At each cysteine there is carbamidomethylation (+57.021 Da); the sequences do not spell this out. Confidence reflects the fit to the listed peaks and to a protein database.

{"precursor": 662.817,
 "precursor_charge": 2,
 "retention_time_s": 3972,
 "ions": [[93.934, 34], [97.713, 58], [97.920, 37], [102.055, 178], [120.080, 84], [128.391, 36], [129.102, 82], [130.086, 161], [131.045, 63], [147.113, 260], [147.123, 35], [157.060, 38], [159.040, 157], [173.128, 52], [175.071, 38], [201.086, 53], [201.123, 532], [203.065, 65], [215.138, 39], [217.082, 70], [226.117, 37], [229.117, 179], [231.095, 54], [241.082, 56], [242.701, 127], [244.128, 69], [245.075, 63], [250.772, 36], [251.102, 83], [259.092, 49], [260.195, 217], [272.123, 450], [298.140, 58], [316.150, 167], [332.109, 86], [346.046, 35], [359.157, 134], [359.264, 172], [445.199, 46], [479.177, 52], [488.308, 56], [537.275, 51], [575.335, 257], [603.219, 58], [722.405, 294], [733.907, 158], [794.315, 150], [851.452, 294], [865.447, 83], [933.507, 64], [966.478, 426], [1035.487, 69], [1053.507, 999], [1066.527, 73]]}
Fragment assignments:
y1: 147.113
y2: 260.195
y3: 359.264
y4: 488.308
y5: 575.335
y6: 722.405
y7: 851.452
y8: 966.478
y9: 1053.507
b1: 159.040
b2: 272.123
b3: 359.157
b5: 603.219
y1-H2O: 129.102
y1-NH3: 130.086
y9-H2O: 1035.487
a1: 131.045
a2: 244.128
internal-IS-CO: 173.128
internal-SD-CO: 175.071
internal-IS: 201.123
internal-SD: 203.065
internal-SE: 217.082
internal-EV: 229.117
internal-DE: 245.075
internal-ISD-H2O: 298.140
internal-ISD: 316.150
internal-SDE: 332.109
internal-SDEF: 479.177
immonium E: 102.055
immonium F: 120.080
Candidate: (carb)-DISDEFSEVIK
ID confidence: near certain
Modifications: carbamylation on the N-terminus; Calculated monoisotopic mass: 1323.6194 Da; Explained intensity: 80%; Cleavages seen: 10 of 10; Measured neutral mass: 1323.619 Da

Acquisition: The material is from Homo sapiens. Recorded for this sample: strain: HCA2-hTert; material: primary fibroblasts; genotype: wild type; treatment: heavy SILAC labeling (13C6 Arg, 13C6 Lys); time: 4 days of labeling; medium: SILAC MEM with 15% dialyzed FBS; setting: confluent quiescent culture; fraction: 2. Acquired with HCD fragmentation.